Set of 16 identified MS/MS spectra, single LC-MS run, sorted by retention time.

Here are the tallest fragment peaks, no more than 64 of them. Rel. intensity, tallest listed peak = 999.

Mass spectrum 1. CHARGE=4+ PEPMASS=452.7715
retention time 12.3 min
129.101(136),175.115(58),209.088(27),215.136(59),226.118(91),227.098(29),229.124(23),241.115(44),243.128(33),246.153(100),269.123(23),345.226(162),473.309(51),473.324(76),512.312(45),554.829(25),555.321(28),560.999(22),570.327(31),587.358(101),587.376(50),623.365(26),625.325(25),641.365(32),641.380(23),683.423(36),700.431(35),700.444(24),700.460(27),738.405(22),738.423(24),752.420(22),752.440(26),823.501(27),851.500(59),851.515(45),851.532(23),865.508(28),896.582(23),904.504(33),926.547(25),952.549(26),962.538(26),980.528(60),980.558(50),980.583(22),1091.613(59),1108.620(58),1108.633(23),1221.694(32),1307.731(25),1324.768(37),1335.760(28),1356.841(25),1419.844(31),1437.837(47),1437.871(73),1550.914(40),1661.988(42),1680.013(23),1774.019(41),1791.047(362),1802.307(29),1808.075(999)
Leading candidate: KELIERIPELNKVAR
Est. probability: 99%
Assignments:
| m/z | ion |
|---|---|
| 175.115 | y1 |
| 229.124 | y2-NH3 |
| 241.115 | b2-NH3 |
| 246.153 | y2 |
| 345.226 | y3 |
| 473.324 | y4 |
| 512.312 | int(LIER) |
| 554.829 | b9^2 |
| 555.321 | b9^2+i |
| 570.327 | y5-NH3 |
| 587.358 | y5 |
| 683.423 | y6-NH3 |
| 700.444 | y6 |
| 752.440 | b6-NH3 |
| 865.508 | b7-NH3 |
| 926.547 | y8 |
| 962.538 | b8-NH3 |
| 1091.613 | b9-NH3 |
| 1108.633 | b9 |
| 1221.694 | b10 |
| 1307.731 | y11-NH3 |
| 1324.768 | y11 |
| 1335.760 | b11 |
| 1419.844 | y12-H2O |
| 1437.837 | y12 |
| 1550.914 | y13 |
| 1661.988 | y14-H2O |
| 1680.013 | y14 |
| 1808.075 | prec |

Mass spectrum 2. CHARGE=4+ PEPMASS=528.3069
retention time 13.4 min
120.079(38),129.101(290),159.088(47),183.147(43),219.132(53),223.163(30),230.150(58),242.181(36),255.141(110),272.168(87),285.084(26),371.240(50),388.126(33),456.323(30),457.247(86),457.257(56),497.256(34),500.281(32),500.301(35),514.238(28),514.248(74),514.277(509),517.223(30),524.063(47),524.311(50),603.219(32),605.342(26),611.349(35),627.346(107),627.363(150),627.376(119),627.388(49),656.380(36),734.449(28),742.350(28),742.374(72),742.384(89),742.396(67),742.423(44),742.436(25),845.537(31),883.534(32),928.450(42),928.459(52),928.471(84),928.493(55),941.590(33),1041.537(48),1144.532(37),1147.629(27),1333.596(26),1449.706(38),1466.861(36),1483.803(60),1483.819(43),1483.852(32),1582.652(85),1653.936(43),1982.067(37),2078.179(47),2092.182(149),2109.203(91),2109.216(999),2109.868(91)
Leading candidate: KVTKGNVTIKIWDIGGQPR
Est. probability: 99%
Assignments:
| m/z | ion |
|---|---|
| 159.088 | Imm-W |
| 255.141 | y2-NH3 |
| 272.168 | y2 |
| 457.247 | y4 |
| 497.256 | y5-NH3 |
| 514.277 | y5 |
| 524.063 | prec-NH3^4 |
| 524.311 | prec-NH3^4+i |
| 611.349 | b6-NH3 |
| 627.363 | y6 |
| 742.384 | y7 |
| 742.436 | b13^2 |
| 928.459 | y8 |
| 941.590 | b9 |
| 1041.537 | y9 |
| 1466.861 | b13-NH3 |
| 1483.852 | b13 |
| 1653.936 | b15 |
| 1982.067 | y18 |

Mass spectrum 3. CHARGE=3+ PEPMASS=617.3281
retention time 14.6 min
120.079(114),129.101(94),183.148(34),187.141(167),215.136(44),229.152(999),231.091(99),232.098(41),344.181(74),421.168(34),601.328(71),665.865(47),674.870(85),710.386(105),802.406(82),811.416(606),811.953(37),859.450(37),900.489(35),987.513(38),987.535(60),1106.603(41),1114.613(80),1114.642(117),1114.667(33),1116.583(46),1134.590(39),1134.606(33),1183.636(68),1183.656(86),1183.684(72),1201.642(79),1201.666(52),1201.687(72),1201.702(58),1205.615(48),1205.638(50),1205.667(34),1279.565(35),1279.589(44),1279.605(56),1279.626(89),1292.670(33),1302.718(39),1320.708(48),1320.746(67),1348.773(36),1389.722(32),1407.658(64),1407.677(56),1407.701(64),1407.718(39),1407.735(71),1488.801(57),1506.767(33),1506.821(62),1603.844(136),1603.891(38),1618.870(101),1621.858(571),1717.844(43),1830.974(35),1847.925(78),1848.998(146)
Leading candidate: TIKNVRTATESFASDPI
Est. probability: 90%
Assignments:
| m/z | ion |
|---|---|
| 120.079 | Imm-F |
| 187.141 | a2 |
| 215.136 | b2 |
| 229.152 | y2 |
| 344.181 | y3 |
| 421.168 | int(FASD) |
| 601.328 | b11^2 |
| 665.865 | b12-H2O^2 |
| 674.870 | b12^2 |
| 710.386 | b13^2 |
| 802.406 | b15-H2O^2 |
| 811.416 | b15^2 |
| 1114.613 | b10 |
| 1183.636 | b11-H2O |
| 1201.642 | b11 |
| 1320.708 | a12 |
| 1348.773 | b12 |
| 1488.801 | b14-H2O |
| 1506.767 | b14 |
| 1603.844 | b15-H2O |
| 1618.870 | y15-NH3 |
| 1621.858 | b15 |

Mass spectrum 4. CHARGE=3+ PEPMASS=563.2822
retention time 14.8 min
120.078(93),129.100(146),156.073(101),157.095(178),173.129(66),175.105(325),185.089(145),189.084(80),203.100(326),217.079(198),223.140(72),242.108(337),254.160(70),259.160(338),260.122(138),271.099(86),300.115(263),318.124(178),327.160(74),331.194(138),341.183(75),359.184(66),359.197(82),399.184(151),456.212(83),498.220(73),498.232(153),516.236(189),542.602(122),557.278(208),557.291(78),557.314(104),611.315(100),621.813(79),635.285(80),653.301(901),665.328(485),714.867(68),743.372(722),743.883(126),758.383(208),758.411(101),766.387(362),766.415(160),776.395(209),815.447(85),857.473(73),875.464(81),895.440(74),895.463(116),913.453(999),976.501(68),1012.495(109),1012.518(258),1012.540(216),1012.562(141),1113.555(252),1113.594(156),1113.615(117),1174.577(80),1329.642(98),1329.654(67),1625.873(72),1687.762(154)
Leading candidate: TTGVSETVFLPREDH
Est. probability: 99%
Assignments:
| m/z | ion |
|---|---|
| 120.078 | Imm-F |
| 129.100 | int(GV-CO) |
| 156.073 | y1 |
| 157.095 | int(GV) |
| 175.105 | a2 |
| 185.089 | b2-H2O |
| 189.084 | int(SE-CO) |
| 203.100 | b2 |
| 217.079 | int(SE) |
| 242.108 | b3-H2O |
| 254.160 | int(PR) |
| 260.122 | b3 |
| 271.099 | y2 |
| 327.160 | y5^2 |
| 331.194 | a4 |
| 341.183 | b4-H2O |
| 359.197 | b4 |
| 498.232 | int(PRED) |
| 557.278 | prec-H2O^3 |
| 557.291 | y9^2 |
| 621.813 | y10^2 |
| 635.285 | y5-H2O |
| 653.301 | y5 |
| 665.328 | y11^2 |
| 714.867 | y12^2 |
| 743.372 | y13^2 |
| 743.883 | y13^2+i |
| 758.383 | b14-NH3^2 |
| 766.387 | y6 |
| 895.440 | y7-H2O |
| 913.453 | y7 |
| 1012.518 | y8 |
| 1113.555 | y9 |
| 1329.642 | y11 |

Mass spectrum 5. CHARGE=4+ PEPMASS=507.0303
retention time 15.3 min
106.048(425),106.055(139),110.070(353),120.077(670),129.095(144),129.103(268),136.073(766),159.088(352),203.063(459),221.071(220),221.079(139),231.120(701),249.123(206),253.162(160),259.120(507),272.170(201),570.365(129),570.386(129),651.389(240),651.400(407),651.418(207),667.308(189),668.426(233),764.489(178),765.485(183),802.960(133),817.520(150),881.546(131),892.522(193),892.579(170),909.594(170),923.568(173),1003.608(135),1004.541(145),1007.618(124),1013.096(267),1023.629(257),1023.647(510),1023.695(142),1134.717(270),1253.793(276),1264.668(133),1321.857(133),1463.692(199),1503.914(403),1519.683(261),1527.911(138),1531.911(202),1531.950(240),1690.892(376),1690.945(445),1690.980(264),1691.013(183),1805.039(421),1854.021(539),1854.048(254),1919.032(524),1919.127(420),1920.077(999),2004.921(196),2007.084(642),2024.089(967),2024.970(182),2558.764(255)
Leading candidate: IRRIEIQPKHIFWSDS
Est. probability: 90%
Assignments:
| m/z | ion |
|---|---|
| 106.048 | y1 |
| 110.070 | Imm-H |
| 203.063 | y2-H2O |
| 221.079 | y2 |
| 253.162 | b2-NH3 |
| 651.389 | b5-NH3 |
| 668.426 | b5 |
| 764.489 | b6-NH3 |
| 1134.717 | b9 |
| 1253.793 | b10-H2O |
| 1531.911 | b12 |
| 1805.039 | b14 |
| 1920.077 | b15 |

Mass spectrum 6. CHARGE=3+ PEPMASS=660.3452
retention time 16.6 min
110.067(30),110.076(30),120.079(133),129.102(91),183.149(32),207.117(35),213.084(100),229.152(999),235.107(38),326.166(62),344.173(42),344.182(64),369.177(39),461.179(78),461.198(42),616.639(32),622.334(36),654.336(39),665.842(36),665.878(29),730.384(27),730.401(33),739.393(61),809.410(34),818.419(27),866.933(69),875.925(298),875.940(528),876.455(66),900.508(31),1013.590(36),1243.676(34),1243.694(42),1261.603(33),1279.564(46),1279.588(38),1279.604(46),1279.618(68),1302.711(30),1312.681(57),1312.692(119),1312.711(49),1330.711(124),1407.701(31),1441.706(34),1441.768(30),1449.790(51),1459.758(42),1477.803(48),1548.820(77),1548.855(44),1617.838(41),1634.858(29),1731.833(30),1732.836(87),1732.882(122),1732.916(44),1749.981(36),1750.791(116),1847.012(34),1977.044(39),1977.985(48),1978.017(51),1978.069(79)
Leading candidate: ETIKNVRTATESFASDPI
Est. probability: 90%
Assignments:
| m/z | ion |
|---|---|
| 120.079 | Imm-F |
| 207.117 | int(SF-CO) |
| 213.084 | b2-H2O |
| 229.152 | y2 |
| 235.107 | int(SF) |
| 326.166 | b3-H2O |
| 344.182 | b3 |
| 622.334 | b11^2 |
| 654.336 | prec-H2O^3 |
| 665.842 | b12^2 |
| 730.384 | b13-H2O^2 |
| 739.393 | b13^2 |
| 809.410 | b15-H2O^2 |
| 818.419 | b15^2 |
| 866.933 | b16-H2O^2 |
| 875.940 | b16^2 |
| 876.455 | b16^2+i |
| 1013.590 | b9 |
| 1243.676 | b11 |
| 1302.711 | a12 |
| 1312.681 | b12-H2O |
| 1330.711 | b12 |
| 1449.790 | a13 |
| 1459.758 | b13-H2O |
| 1477.803 | b13 |
| 1548.820 | b14 |
| 1617.838 | b15-H2O |
| 1731.833 | y16-NH3 |
| 1732.836 | b16-H2O |
| 1750.791 | b16 |

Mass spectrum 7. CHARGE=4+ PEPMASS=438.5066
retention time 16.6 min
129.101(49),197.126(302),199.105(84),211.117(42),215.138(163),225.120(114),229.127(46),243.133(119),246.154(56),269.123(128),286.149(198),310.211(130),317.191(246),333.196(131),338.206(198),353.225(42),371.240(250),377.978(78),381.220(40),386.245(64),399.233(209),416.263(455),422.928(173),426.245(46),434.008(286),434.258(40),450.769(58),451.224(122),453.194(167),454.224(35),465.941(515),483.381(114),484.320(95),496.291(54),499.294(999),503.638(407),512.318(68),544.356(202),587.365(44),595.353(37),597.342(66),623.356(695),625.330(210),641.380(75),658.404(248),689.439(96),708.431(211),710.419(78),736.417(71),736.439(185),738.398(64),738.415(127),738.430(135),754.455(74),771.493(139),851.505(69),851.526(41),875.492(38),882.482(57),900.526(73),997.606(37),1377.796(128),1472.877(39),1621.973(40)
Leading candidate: ELIERIPELNKVARA
Est. probability: 99%
Assignments:
| m/z | ion |
|---|---|
| 215.138 | a2 |
| 225.120 | b2-H2O |
| 229.127 | y2-NH3 |
| 243.133 | b2 |
| 246.154 | y2 |
| 286.149 | int(ER) |
| 317.191 | y3 |
| 333.196 | y9^3 |
| 338.206 | b3-H2O |
| 377.978 | y13^4 |
| 386.245 | y7^2 |
| 399.233 | y4-NH3 |
| 416.263 | y4 |
| 422.928 | y11^3 |
| 426.245 | b7^2 |
| 434.008 | prec-H2O^4 |
| 434.258 | prec-NH3^4 |
| 450.769 | y8^2 |
| 454.224 | int(PELN) |
| 465.941 | y12^3 |
| 496.291 | int(ERIP) |
| 499.294 | y9^2 |
| 503.638 | y13^3 |
| 512.318 | int(LIER) |
| 544.356 | y5 |
| 623.356 | b5-H2O |
| 641.380 | b5 |
| 658.404 | y6 |
| 736.439 | b6-H2O |
| 754.455 | b6 |
| 771.493 | y7 |
| 851.505 | b7 |
| 900.526 | y8 |
| 997.606 | y9 |
| 1377.796 | y12-H2O |
| 1621.973 | y14 |

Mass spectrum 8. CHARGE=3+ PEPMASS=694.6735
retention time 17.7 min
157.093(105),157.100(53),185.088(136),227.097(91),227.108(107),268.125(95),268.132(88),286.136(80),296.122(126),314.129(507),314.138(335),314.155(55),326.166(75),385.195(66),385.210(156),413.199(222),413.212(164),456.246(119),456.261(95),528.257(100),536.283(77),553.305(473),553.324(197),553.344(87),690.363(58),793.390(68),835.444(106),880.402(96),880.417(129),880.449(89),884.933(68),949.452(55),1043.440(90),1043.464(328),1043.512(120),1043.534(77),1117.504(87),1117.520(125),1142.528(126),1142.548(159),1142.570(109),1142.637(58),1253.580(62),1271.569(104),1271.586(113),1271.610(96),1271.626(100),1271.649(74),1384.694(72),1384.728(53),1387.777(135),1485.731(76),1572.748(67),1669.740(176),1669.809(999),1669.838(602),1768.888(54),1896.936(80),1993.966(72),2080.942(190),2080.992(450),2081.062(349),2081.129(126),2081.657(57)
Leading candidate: SPEVPSTLEVYSCHPPRSP
Est. probability: 99%
Assignments:
| m/z | ion |
|---|---|
| 157.100 | a2 |
| 185.088 | b2 |
| 286.136 | a3 |
| 296.122 | b3-H2O |
| 314.138 | b3 |
| 326.166 | int(PEV) |
| 385.210 | a4 |
| 413.199 | b4 |
| 456.261 | y4 |
| 536.283 | y5-NH3 |
| 553.305 | y5 |
| 690.363 | y6 |
| 793.390 | y7 |
| 880.402 | y8 |
| 884.933 | y16^2 |
| 949.452 | y17^2 |
| 1043.464 | y9 |
| 1142.548 | y10 |
| 1253.580 | y11-H2O |
| 1271.586 | y11 |
| 1271.610 | b12-H2O |
| 1384.694 | y12 |
| 1485.731 | y13 |
| 1572.748 | y14 |
| 1669.809 | y15 |
| 1768.888 | y16 |

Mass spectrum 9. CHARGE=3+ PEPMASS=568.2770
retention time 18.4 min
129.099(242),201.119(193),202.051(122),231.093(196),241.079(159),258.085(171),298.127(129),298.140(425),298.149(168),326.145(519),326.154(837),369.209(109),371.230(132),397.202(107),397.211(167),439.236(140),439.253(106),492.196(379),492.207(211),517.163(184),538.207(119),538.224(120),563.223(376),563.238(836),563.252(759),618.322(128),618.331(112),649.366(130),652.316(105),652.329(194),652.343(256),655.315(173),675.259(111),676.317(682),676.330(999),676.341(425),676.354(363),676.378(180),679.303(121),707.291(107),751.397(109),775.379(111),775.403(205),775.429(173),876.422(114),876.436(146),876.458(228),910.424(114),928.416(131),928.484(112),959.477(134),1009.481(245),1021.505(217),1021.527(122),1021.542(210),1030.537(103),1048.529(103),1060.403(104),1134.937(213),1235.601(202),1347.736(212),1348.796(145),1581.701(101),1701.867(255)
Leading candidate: EEPAEVTATVLASRDD
Est. probability: 90%
Assignments:
| m/z | ion |
|---|---|
| 231.093 | a2 |
| 241.079 | b2-H2O |
| 298.140 | int(EPA) |
| 371.230 | int(VLAS) |
| 397.211 | int(PAEV) |
| 492.207 | y4 |
| 538.207 | b5-H2O |
| 563.238 | y5 |
| 655.315 | b6 |
| 676.330 | y6 |
| 775.403 | y7 |
| 876.436 | y8 |
| 910.424 | b9-H2O |
| 928.416 | b9 |
| 1009.481 | b10-H2O |
| 1030.537 | y10-H2O |
| 1048.529 | y10 |

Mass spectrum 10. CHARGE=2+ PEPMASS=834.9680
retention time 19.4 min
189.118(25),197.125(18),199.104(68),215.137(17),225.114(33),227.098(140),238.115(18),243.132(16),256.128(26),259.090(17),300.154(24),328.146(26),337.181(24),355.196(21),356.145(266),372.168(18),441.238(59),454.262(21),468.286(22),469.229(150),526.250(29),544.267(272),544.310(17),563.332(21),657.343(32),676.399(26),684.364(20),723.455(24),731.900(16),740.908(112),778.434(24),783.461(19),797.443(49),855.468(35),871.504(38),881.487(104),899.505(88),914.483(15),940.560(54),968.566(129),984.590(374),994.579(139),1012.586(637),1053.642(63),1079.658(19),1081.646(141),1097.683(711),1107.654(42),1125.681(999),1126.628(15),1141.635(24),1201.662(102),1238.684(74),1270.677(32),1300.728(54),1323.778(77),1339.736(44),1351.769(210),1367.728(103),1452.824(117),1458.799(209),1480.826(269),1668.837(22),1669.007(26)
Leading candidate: IPGTVVRTSTIPEELG
Est. probability: 99%
Assignments:
| m/z | ion |
|---|---|
| 189.118 | y2 |
| 215.137 | int(TI) |
| 243.132 | int(EL) |
| 256.128 | int(PGT) |
| 259.090 | int(EE) |
| 300.154 | y3-H2O |
| 355.196 | int(PGTV) |
| 356.145 | int(PEE) |
| 441.238 | int(TIPE) |
| 468.286 | b5 |
| 469.229 | int(IPEE) |
| 526.250 | y5-H2O |
| 544.267 | y5 |
| 563.332 | b11^2 |
| 657.343 | y6 |
| 676.399 | b13^2 |
| 723.455 | b7 |
| 731.900 | b14-H2O^2 |
| 740.908 | b14^2 |
| 778.434 | y15^2 |
| 797.443 | b15^2 |
| 984.590 | a10 |
| 994.579 | b10-H2O |
| 1012.586 | b10 |
| 1097.683 | a11 |
| 1107.654 | b11-H2O |
| 1125.681 | b11 |
| 1201.662 | y11 |
| 1300.728 | y12 |
| 1323.778 | a13 |
| 1351.769 | b13 |
| 1452.824 | a14 |
| 1458.799 | y14 |
| 1480.826 | b14 |

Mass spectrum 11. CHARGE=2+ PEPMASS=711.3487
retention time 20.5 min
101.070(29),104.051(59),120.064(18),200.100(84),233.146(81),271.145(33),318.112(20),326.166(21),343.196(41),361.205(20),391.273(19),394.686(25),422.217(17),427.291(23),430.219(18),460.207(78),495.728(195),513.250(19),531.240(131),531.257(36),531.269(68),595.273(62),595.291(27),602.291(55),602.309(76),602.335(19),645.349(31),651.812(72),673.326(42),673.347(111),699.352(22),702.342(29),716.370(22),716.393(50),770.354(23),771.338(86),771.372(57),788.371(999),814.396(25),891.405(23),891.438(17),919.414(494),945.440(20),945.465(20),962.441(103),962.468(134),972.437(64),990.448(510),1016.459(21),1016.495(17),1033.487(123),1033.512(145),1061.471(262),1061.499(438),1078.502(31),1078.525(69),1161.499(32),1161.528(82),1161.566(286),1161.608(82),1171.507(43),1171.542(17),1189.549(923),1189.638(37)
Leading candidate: RSWTAADMAAQIT
Est. probability: 99%
Assignments:
| m/z | ion |
|---|---|
| 101.070 | Imm-Q |
| 104.051 | Imm-M |
| 120.064 | y1 |
| 200.100 | int(AQ) |
| 233.146 | y2 |
| 318.112 | int(ADM) |
| 343.196 | y3-H2O |
| 361.205 | y3 |
| 394.686 | b7^2 |
| 430.219 | b3 |
| 460.207 | b8^2 |
| 495.728 | b9^2 |
| 513.250 | b4-H2O |
| 531.240 | b10^2 |
| 531.269 | b4 |
| 595.273 | b11^2 |
| 602.309 | b5 |
| 645.349 | a6 |
| 651.812 | b12^2 |
| 673.347 | b6 |
| 702.342 | prec-H2O^2 |
| 770.354 | b7-H2O |
| 771.338 | b7-NH3 |
| 788.371 | b7 |
| 891.405 | a8 |
| 891.438 | y9 |
| 919.414 | b8 |
| 962.441 | a9 |
| 972.437 | b9-H2O |
| 990.448 | b9 |
| 1033.487 | a10 |
| 1061.471 | b10 |
| 1161.528 | y11-NH3 |
| 1171.542 | b11-H2O |
| 1189.549 | b11 |

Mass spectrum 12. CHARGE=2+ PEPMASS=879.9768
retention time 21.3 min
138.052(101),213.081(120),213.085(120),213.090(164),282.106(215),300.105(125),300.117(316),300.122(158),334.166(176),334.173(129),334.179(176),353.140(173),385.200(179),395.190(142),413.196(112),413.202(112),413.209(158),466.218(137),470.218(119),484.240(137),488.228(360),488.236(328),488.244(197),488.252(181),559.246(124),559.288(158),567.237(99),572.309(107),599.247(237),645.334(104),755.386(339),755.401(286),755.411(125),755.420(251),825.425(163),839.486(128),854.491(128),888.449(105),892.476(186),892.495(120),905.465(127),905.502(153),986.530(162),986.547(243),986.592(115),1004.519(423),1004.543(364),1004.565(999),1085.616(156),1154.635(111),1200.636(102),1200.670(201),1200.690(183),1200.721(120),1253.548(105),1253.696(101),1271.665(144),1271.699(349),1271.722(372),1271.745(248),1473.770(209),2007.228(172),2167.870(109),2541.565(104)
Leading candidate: SVFVETNKVPVAPDSIG
Est. probability: 90%
Assignments:
| m/z | ion |
|---|---|
| 282.106 | int(PDS-H2O) |
| 300.122 | int(PDS) |
| 334.179 | b3 |
| 413.202 | int(PDSI) |
| 470.218 | y5-H2O |
| 488.236 | y5 |
| 559.288 | y6 |
| 645.334 | b6-H2O |
| 755.386 | y8 |
| 854.491 | y9 |
| 888.449 | b8-NH3 |
| 905.465 | b8 |
| 986.530 | b9-H2O |
| 1004.543 | b9 |
| 1200.670 | b11 |
| 1253.696 | b12-H2O |
| 1271.699 | b12 |

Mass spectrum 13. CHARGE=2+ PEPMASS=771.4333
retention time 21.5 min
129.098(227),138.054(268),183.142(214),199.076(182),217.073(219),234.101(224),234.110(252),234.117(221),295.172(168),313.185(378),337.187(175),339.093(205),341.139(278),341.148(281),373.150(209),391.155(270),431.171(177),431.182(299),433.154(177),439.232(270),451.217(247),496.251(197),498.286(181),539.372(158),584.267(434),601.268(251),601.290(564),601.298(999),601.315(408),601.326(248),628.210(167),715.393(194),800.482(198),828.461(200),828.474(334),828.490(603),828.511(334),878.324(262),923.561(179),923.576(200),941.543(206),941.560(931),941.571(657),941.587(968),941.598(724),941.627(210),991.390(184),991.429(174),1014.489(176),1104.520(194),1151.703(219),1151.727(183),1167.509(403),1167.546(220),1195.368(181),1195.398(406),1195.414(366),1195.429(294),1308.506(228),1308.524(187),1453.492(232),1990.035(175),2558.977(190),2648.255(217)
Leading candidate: SPKITTSLLPINNGS
Est. probability: 90%
Assignments:
| m/z | ion |
|---|---|
| 295.172 | b3-H2O |
| 313.185 | b3 |
| 373.150 | y4-H2O |
| 391.155 | y4 |
| 439.232 | int(PINN) |
| 496.251 | int(PINNG) |
| 584.267 | y6-NH3 |
| 601.298 | y6 |
| 715.393 | b7 |
| 800.482 | a8 |
| 828.490 | b8 |
| 923.561 | b9-H2O |
| 941.571 | b9 |
| 1151.703 | b11 |

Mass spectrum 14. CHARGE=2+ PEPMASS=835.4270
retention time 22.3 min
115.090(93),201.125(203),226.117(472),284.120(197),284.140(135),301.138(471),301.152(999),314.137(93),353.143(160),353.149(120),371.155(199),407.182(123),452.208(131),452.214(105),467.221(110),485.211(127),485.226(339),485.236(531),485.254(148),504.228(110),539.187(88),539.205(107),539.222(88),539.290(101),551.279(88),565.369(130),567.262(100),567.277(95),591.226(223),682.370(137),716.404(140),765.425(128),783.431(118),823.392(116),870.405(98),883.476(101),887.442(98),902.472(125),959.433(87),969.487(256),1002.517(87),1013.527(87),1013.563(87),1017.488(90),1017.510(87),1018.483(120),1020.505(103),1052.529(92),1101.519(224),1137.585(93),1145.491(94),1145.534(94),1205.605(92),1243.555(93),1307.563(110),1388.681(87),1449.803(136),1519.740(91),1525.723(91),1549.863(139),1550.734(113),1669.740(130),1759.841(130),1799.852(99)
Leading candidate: GPDTVVITSSDLPSPQG
Est. probability: 90%
Assignments:
| m/z | ion |
|---|---|
| 284.120 | y3-NH3 |
| 301.152 | y3 |
| 314.137 | int(PDT) |
| 353.143 | b4-H2O |
| 371.155 | b4 |
| 452.214 | b5-H2O |
| 467.221 | y5-H2O |
| 485.236 | y5 |
| 551.279 | b6-H2O |
| 682.370 | b7 |
| 765.425 | b8-H2O |
| 783.431 | b8 |
| 870.405 | y9-NH3 |
| 887.442 | y9 |
| 1101.519 | y11 |

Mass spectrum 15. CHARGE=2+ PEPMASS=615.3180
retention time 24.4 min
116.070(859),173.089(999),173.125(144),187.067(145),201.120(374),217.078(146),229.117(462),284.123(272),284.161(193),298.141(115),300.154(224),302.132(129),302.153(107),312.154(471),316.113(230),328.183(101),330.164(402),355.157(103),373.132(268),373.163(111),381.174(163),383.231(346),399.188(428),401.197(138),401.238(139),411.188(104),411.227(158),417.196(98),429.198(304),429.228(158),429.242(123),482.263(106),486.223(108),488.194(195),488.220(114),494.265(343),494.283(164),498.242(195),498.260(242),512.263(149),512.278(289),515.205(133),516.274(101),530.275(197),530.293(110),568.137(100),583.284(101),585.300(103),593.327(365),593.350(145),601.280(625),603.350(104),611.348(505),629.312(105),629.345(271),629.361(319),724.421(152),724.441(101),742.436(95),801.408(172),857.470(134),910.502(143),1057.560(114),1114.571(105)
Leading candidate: IDTVTVLDAEGP
Est. probability: 99%
Assignments:
| m/z | ion |
|---|---|
| 116.070 | y1 |
| 173.089 | y2 |
| 187.067 | int(DA) |
| 201.120 | a2 |
| 217.078 | int(DT) |
| 229.117 | b2 |
| 284.123 | y3-H2O |
| 300.154 | int(LDA) |
| 302.132 | y3 |
| 312.154 | b3-H2O |
| 316.113 | int(DAE) |
| 328.183 | int(VLD) |
| 330.164 | b3 |
| 355.157 | y4-H2O |
| 373.132 | int(DAEG) |
| 373.163 | y4 |
| 401.238 | a4 |
| 411.227 | b4-H2O |
| 417.196 | int(DTVT) |
| 429.198 | int(LDAE) |
| 429.228 | b4 |
| 488.194 | y5 |
| 512.278 | b5-H2O |
| 530.275 | b5 |
| 583.284 | y6-H2O |
| 601.280 | y6 |
| 611.348 | b6-H2O |
| 629.345 | b6 |
| 724.421 | b7-H2O |
| 742.436 | b7 |
| 801.408 | y8 |
| 857.470 | b8 |
| 910.502 | b9-H2O |
| 1057.560 | b10 |
| 1114.571 | b11 |

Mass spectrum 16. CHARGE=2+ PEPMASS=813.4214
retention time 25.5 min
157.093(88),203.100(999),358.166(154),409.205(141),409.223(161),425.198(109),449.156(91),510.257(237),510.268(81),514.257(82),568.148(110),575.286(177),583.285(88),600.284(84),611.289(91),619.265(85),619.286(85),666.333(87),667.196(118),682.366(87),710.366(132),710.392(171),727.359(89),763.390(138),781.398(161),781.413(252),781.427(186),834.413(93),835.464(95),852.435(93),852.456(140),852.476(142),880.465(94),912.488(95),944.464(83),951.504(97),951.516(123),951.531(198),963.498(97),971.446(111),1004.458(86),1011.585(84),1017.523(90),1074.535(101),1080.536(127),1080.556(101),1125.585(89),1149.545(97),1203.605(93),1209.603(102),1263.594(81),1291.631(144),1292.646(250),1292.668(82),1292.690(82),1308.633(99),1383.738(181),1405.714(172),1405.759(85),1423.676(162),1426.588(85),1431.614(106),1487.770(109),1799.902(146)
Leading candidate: APPDVTTVAVEETIPS
Est. probability: 90%
Assignments:
| m/z | ion |
|---|---|
| 203.100 | y2 |
| 358.166 | int(VEE) |
| 409.205 | int(PPDV) |
| 510.257 | int(PPDVT) |
| 514.257 | int(PDVTT) |
| 682.366 | b7 |
| 763.390 | b8-H2O |
| 781.413 | b8 |
| 834.413 | b9-H2O |
| 852.456 | b9 |
| 944.464 | y9 |
| 951.516 | b10 |
| 1080.556 | b11 |
| 1209.603 | b12 |
| 1292.646 | b13-H2O |
| 1405.714 | b14-H2O |
| 1423.676 | b14 |

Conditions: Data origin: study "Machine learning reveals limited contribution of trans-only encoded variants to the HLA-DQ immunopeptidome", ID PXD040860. Sample source (organism): Homo sapiens. Sample conditions: run type: fraction series; strain: IHW09060; material: HLA-homozygous B lymphoblastoid cells; medium: RPMI with 15% fetal bovine serum and sodium pyruvate; extract: HLA-DQ-bound peptides (SPVL3 antibody affinity eluate); fraction: RP-HPLC fraction 21. The peptides were measured without protease digestion. MS instrument: TripleTOF 5600.